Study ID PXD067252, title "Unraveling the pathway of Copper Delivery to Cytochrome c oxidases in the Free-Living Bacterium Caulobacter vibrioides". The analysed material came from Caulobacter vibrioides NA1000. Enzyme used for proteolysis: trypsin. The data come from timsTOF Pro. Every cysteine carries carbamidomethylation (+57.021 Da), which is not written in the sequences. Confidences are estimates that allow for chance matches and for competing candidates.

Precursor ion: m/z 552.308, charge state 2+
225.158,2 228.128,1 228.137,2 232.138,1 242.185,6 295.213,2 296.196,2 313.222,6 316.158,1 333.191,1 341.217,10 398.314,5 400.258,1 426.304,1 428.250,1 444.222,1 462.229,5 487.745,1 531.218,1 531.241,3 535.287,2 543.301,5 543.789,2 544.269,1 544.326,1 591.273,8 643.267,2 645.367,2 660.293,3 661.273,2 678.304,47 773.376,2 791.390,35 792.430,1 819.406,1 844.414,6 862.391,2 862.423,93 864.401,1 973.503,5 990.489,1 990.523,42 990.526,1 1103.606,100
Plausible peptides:
#1 LKALSEETGR (confidence 99%)
Modifications: none
Share of listed intensity explained: 91%
Backbone bonds with an ion: 8 of 9
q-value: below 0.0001
Protein: Bifunctional protein PutA (putA, A0A0H3C5Q1)
Organism: Caulobacter vibrioides
Residues whose order the peaks leave open: G9-R10
Matched peaks: p = 1103.61; y8 = 862.42; y6 = 678.30; y9 = 990.52; y7 = 791.39; y5 = 591.27; b2 = 242.19; b3 = 313.22; y8-18 = 844.41; y9-17 = 973.50; p-18^2+ = 543.30; a4 = 398.31; y4 = 462.23; y6-18 = 660.29; y6-17 = 661.27; b3-18 = 295.21; y7-18 = 773.38; b3-17 = 296.20; b2-17 = 225.16; p-17^2+ = 543.79; y4-18 = 444.22; b4 = 426.30; y3-17 = 316.16; y3 = 333.19; y2 = 232.14